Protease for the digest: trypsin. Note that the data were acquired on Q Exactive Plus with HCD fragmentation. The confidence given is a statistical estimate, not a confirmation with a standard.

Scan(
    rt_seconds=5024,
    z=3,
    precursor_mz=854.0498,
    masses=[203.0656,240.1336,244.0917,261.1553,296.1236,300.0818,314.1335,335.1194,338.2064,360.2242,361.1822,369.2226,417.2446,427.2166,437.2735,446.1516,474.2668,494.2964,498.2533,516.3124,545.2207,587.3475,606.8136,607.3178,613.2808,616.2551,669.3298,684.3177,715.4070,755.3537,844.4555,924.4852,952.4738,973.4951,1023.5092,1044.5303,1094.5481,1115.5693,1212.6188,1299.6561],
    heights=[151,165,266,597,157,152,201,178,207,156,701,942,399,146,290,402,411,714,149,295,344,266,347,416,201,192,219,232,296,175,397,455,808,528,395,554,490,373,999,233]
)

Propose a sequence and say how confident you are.
DSDQVAQSDGEESPAAEEQLLGER
Match confidence: 0.99

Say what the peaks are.
y3 +GER 361.1822
y4 +L 474.2668
y5 +L 587.3475
y6 +Q 715.4070
y7 +E 844.4555
y8 +E 973.4951
y9 +A 1044.5303
y10 +A 1115.5693
y11 +P 1212.6188
y11(2+) 606.8136
y12 +S 1299.6561
b2 +DS 203.0656
b4 +DQ 446.1516
b5 +V 545.2207
b6 +A 616.2551
b3-18 300.0818
internal-PAA 240.1336
internal-DQ 244.0917
internal-ESP-18 296.1236
internal-ESP 314.1335
y11(2+) 13C 607.3178

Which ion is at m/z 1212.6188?
That peak, m/z 1212.6188, is y11: the last 11 residues (PAAEEQLLGER), charge 1+.

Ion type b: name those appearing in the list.
b2, b4, b5 and b6.